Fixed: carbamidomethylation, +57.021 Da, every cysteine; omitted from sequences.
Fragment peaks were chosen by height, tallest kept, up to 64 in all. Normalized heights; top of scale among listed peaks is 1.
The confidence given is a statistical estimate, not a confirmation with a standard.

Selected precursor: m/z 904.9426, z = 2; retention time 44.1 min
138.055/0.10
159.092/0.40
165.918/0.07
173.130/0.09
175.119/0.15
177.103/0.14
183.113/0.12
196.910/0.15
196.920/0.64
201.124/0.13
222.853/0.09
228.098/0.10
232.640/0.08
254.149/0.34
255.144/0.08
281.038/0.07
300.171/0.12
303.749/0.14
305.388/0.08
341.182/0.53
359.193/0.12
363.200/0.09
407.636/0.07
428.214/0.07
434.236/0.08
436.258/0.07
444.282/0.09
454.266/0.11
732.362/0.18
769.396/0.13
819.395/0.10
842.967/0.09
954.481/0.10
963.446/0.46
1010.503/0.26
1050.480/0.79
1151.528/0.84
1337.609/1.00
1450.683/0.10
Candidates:
#1 LSASIWTSGSSGPGSASTR	99%
Theoretical neutral mass: 1807.8701 Da | Precursor error: +0.3 ppm | Explained intensity: 69% | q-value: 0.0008 | Neutral mass: 1807.871 Da | Residues the ladder does not order: L1-S2, A3-S4, G9-S10, G12-S15, S17-T18
Peak assignments:
159.092 → Imm-W
173.130 → a(2)
175.119 → y(1)
183.113 → b(2)-H2O
201.124 → b(2)
254.149 → b(3)-H2O
300.171 → IW internal
341.182 → b(4)-H2O
359.193 → b(4)
363.200 → y(3)
434.236 → y(4)
454.266 → b(5)-H2O
732.362 → y(8)
819.395 → y(9)
963.446 → y(11)
1050.480 → y(12)
1151.528 → y(13)
1337.609 → y(14)
1450.683 → y(15)

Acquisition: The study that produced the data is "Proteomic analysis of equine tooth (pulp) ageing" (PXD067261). Source species: Equus caballus. Experimental condition: material: dental pulp of cheek tooth; extract: guanidine hydrochloride extract. The peptides result from digestion with trypsin. Analysis was carried out on Q Exactive HF.